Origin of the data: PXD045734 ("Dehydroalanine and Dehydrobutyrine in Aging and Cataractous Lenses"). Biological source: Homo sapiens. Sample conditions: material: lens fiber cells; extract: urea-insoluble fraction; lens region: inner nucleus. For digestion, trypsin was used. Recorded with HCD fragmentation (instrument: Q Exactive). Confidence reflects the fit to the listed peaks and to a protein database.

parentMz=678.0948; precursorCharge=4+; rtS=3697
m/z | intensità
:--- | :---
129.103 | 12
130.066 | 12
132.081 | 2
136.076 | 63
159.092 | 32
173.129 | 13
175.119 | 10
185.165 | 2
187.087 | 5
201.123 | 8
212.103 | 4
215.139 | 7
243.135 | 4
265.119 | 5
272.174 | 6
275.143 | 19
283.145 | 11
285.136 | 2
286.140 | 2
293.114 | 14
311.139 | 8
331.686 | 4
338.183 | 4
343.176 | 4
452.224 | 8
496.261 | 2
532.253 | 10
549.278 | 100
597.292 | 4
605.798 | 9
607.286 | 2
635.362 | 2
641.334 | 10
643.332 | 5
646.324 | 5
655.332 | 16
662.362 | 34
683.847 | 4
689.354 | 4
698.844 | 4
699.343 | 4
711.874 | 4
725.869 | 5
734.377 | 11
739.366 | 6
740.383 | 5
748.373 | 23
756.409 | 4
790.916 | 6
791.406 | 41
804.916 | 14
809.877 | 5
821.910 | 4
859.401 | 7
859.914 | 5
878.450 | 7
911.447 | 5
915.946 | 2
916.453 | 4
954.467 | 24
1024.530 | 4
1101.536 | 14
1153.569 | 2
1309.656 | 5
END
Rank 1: EIHSC[+57.0215]K[+57.0215]VLEGVWIFYELPNYR, very weak / EIH[+57.0215]SC[+57.0215]KVLEGVWIFYELPNYR, very weak / [+57.0215]-EIHSC[+57.0215]KVLEGVWIFYELPNYR, very weak
Localization is not certain.
Precursor neutral mass: 2708.350 Da
Ions assigned, taking the likeliest candidate:
175.12,y1
338.18,y2
452.22,y3
549.28,y4
275.14,y4++
662.36,y5
331.69,y5++
791.41,y6
954.47,y7
1101.54,y8
243.14,b2
911.45,b7
1024.53,b8
1153.57,b9
605.80,b10++
1309.66,b11
655.33,b11++
748.37,b12++
804.92,b13++
878.45,b14++
532.25,y4-NH3
597.29,b10-NH3++
646.32,b11-H2O++
739.37,b12-H2O++
215.14,a2
212.10,PN internal
265.12,YE-CO internal
283.15,FY-CO internal
286.14,EGV internal
293.11,YE internal
311.14,FY internal
343.18,GVW internal
136.08,immonium Y
159.09,immonium W